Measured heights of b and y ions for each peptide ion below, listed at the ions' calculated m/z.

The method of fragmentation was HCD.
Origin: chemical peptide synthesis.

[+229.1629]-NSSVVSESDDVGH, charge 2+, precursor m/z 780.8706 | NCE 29
156.077 88 y1
213.098 100 y2
312.167 32 y3
344.213 6 b1
427.194 11 y4
431.245 4 b2
518.277 7 b3
542.221 4 y5
617.346 22 b4
629.253 9 y6
716.414 36 b5
803.446 10 b6
845.327 8 y8
932.489 12 b7
944.396 3 y9
1019.521 4 b8
1134.548 10 b9
1217.528 2 y12
1249.575 45 b10
1348.643 24 b11
1405.664 31 b12

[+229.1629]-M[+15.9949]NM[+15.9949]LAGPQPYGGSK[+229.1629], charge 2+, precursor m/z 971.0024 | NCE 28
376.276 29 y1
377.206 14 b1
577.351 43 y4
751.368 14 b4
822.405 43 b5
837.467 100 y6
879.427 14 b6
1062.578 29 y8
1104.538 14 b8
1119.600 57 y9
1190.637 29 y10

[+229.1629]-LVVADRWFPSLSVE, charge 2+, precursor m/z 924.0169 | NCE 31
148.060 8 y1
247.129 12 y2
334.161 3 y3
343.254 52 b1
442.323 39 b2
535.321 5 b7(2+)
541.391 19 b3
608.856 30 b8(2+)
612.428 8 b4
631.330 36 y6
657.382 8 b9(2+)
700.898 19 b10(2+)
727.455 40 b5
757.440 50 b11(2+)
778.398 8 y7
800.956 100 b12(2+)
850.490 73 b13(2+)
883.556 7 b6
1120.579 30 y9
1216.704 19 b8
1306.643 9 y11
1405.711 13 y12
1504.779 12 y13